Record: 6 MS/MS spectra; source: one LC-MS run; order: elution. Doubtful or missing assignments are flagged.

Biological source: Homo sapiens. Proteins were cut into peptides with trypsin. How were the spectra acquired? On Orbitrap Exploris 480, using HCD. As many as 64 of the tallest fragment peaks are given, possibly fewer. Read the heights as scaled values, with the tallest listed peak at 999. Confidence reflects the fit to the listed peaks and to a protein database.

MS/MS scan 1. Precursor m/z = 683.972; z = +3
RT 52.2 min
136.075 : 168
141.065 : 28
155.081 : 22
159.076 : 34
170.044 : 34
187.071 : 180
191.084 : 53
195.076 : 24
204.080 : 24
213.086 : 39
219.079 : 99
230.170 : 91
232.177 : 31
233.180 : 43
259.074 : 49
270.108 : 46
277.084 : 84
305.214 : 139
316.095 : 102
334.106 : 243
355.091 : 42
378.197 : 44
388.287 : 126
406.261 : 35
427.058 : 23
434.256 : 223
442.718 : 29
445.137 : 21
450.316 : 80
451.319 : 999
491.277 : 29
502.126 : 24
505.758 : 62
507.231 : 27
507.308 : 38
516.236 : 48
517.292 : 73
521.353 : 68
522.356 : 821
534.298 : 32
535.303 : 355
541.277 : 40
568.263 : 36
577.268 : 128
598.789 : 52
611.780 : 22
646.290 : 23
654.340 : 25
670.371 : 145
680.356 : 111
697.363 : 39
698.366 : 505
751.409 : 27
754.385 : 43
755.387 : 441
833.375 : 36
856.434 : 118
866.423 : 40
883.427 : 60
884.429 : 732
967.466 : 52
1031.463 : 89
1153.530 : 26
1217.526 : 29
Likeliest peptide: (tmtpro)-ETYGEM(ox)ADC(cam)C(triox)AK(tmtpro)
Certainty: 90%
Interpreted peaks:
- 451.319: y1
- 522.356: y2
- 884.429: b5
- 698.366: b3
- 755.387: b4
- 535.303: b2
- 334.106: int(GEM(ox))
- 434.256: b1
- 187.071: int(GE)
- 136.075: immonium Y
- 670.371: a3
- 305.214: tag ion
- 856.434: a5
- 680.356: b3-H2O
- 316.095: int(GEM(ox)-H2O)
- 219.079: int(M(ox)A)
- 1031.463: b6
- 277.084: int(EM(ox))
- 517.292: b2-H2O
- 191.084: int(M(ox)A-CO)
- 967.466: b6-CH4SO
- 259.074: int(EM(ox)-H2O)
- 866.423: b5-H2O
- 507.308: a2
- 833.375: y4
- 406.261: a1
- 159.076: int(GE-CO)
- 1217.526: b8
- 1153.530: b8-CH4SO
- 427.058: int(DC(cam)C(triox))

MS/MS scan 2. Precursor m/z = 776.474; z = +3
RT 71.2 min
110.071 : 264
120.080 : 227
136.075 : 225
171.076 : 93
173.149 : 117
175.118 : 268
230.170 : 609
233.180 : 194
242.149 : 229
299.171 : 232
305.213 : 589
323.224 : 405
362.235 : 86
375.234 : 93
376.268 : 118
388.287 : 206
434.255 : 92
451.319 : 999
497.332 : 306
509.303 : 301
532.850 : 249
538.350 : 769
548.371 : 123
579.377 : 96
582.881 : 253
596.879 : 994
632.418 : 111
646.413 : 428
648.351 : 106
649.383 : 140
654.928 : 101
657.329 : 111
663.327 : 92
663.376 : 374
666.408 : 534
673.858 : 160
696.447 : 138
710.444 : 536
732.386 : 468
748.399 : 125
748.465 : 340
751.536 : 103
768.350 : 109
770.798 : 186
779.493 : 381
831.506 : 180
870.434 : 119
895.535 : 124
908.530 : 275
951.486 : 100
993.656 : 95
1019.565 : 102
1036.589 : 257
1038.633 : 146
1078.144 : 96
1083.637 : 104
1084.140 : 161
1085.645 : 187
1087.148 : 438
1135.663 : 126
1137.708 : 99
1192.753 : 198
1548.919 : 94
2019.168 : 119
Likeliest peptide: (tmtpro)-K(tmtpro)LE(me)AQVQELQSK(tmtpro)
Certainty: 90%
Interpreted peaks:
- 451.319: y1
- 596.879: b5²⁺
- 538.350: y2
- 305.213: tag ion
- 710.444: b7²⁺
- 666.408: y3
- 646.413: b6²⁺
- 779.493: y4
- 497.332: b3²⁺
- 908.530: y5
- 1036.589: y6
- 532.850: b4²⁺
- 299.171: int(AQV)
- 242.149: int(LQ)
- 1192.753: b5
- 770.798: precursor-NH3³⁺
- 831.506: b9²⁺
- 649.383: y3-NH3
- 1135.663: y7
- 895.535: b10²⁺
- 1019.565: y6-NH3
- 993.656: b3
- 1548.919: b8

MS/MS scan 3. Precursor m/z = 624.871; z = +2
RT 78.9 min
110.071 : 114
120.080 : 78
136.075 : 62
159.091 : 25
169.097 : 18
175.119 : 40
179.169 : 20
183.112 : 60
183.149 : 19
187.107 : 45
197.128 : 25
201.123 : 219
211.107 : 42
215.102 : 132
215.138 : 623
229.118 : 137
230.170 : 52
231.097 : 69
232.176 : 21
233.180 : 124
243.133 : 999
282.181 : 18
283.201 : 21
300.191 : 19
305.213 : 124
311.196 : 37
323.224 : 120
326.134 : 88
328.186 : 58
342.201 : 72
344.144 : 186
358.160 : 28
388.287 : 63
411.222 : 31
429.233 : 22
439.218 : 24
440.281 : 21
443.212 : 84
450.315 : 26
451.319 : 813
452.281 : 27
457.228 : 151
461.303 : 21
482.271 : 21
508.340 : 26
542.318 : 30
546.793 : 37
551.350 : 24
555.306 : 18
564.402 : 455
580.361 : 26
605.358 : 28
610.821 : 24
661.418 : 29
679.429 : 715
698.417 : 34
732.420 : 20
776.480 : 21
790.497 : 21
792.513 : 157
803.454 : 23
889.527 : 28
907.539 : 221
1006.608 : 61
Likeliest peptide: LEVDIDIK(tmtpro)
Certainty: 99%
Interpreted peaks:
- 243.133: b2
- 451.319: y1
- 679.429: y3
- 215.138: a2
- 564.402: y2
- 907.539: y5
- 201.123: int(EV-CO)
- 344.144: int(EVD)
- 792.513: y4
- 457.228: b4
- 229.118: int(EV)
- 215.102: int(VD)
- 305.213: tag ion
- 326.134: int(EVD-H2O)
- 443.212: int(VDID)
- 342.201: b3
- 1006.608: y6
- 328.186: int(VDI)
- 187.107: int(VD-CO)
- 211.107: int(EV-H2O)
- 661.418: y3-H2O
- 889.527: y5-H2O
- 439.218: b4-H2O
- 429.233: a4

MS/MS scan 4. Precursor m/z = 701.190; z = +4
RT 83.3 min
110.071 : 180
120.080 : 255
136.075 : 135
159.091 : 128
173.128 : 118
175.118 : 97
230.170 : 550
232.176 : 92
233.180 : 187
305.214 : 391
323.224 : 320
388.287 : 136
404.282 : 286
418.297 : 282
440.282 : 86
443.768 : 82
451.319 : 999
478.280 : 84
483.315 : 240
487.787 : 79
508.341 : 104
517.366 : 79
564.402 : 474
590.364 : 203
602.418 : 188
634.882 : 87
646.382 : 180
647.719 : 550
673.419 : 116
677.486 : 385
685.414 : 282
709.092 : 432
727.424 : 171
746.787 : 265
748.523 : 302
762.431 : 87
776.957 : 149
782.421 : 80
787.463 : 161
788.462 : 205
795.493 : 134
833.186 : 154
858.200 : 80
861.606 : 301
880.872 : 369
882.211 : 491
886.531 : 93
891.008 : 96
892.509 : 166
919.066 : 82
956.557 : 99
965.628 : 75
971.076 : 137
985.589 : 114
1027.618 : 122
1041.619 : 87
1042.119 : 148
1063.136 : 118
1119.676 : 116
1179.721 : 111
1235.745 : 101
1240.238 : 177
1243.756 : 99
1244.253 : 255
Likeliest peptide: none found

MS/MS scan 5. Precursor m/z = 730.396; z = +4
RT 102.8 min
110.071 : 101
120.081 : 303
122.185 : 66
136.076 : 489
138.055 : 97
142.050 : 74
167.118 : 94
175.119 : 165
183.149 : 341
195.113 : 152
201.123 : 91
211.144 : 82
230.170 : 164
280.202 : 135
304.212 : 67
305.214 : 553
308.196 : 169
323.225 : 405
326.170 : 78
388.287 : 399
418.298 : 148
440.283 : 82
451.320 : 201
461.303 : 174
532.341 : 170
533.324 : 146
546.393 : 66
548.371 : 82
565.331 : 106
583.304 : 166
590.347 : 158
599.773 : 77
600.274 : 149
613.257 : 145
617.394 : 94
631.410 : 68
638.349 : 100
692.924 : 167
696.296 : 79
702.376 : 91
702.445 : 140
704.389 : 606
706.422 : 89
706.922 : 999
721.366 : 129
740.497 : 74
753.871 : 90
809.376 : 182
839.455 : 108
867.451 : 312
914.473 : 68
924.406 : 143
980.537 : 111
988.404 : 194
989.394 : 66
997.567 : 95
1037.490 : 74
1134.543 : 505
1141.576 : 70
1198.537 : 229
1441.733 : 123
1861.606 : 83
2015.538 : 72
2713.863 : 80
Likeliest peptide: (tmtpro)-LDGNYLK(tmtpro)PPIPLDLM(ox)MC(cam)FR as its M+1 isotope
Certainty: 95%
Interpreted peaks:
- 706.922: b7²⁺
- 704.389: b4
- 305.214: tag ion
- 1134.543: y9-CH4SO
- 136.076: immonium Y
- 867.451: b5
- 120.081: immonium F
- 1198.537: y9
- 988.404: y7
- 809.376: y6-CH4SO
- 308.196: int(PPI)
- 175.119: y1
- 590.347: b3
- 600.274: y9²⁺ 13C
- 418.298: b1
- 533.324: b2
- 613.257: y4
- 924.406: y7-CH4SO
- 1441.733: y12-CH4SO
- 980.537: b6
- 839.455: a5
- 696.296: y5-CH4SO
- 326.170: int(PLD)
- 599.773: y9²⁺
- 1037.490: y8-CH4SO
- 740.497: int(LK(tmtpro)PP)

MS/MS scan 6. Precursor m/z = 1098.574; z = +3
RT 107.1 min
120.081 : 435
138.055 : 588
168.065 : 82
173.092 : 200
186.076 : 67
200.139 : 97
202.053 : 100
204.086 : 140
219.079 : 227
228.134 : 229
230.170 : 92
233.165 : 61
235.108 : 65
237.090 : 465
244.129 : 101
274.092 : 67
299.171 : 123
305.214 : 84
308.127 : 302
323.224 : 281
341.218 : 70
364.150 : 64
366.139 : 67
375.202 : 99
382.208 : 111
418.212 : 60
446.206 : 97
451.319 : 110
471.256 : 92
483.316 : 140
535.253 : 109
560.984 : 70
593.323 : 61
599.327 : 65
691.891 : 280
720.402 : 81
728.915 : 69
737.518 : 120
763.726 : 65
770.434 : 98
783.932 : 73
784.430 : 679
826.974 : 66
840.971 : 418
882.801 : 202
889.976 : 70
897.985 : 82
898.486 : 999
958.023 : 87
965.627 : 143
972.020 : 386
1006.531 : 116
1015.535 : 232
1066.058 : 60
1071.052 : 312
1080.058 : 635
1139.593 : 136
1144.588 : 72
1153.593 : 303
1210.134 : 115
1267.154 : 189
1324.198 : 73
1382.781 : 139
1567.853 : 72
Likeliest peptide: (tmtpro)-K(tmtpro)LDTNSDGQLDFSEFLNLIGGLAM(ox)A
Certainty: 99%
Interpreted peaks:
- 898.486: b11²⁺
- 784.430: b9²⁺
- 1080.058: b14²⁺
- 237.090: y2
- 120.081: immonium F
- 840.971: b10²⁺
- 972.020: b12²⁺
- 1071.052: b14-H2O²⁺
- 1153.593: b15²⁺
- 308.127: y3
- 691.891: b7²⁺
- 1015.535: b13²⁺
- 228.134: int(LN)
- 219.079: y2-H2O
- 173.092: y2-CH4SO
- 1267.154: b17²⁺
- 965.627: b3
- 483.316: b3²⁺
- 1382.781: b7
- 299.171: int(GQL)
- 737.518: b1
- 1006.531: b13-H2O²⁺
- 1210.134: b16²⁺
- 535.253: y6
- 244.129: y3-CH4SO
- 375.202: int(FLN)
- 200.139: int(LN-CO)
- 471.256: y6-CH4SO
- 305.214: tag ion
- 720.402: b8²⁺
- 1567.853: b9
- 1144.588: b15-H2O²⁺
- 341.218: int(LNL)
- 889.976: b11-NH3²⁺
- 235.108: int(FS)
- 364.150: int(FSE)